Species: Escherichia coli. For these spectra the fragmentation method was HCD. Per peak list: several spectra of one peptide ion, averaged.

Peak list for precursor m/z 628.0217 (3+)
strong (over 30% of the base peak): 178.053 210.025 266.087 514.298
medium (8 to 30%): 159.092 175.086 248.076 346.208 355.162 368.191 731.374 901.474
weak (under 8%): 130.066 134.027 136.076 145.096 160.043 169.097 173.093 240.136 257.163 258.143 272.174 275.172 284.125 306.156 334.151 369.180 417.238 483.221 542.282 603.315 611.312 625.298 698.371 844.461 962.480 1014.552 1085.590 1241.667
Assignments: 145.096 [a2], 173.093 [b2], 514.298 [a7], 542.282 [b7], 603.315 [y5], 698.371 [b9], 731.374 [y6], 844.461 [y7], 901.474 [y8], 1014.552 [y9], 1085.590 [y10], 1241.667 [y12]
Proposed peptide: TAGGLAAVGVALGLQQQTAR, probable
PTMs: none; Theoretical neutral mass: 1881.0432 Da; Order not fixed by the main ion series: T1-A2, G3-A7, Q16-R20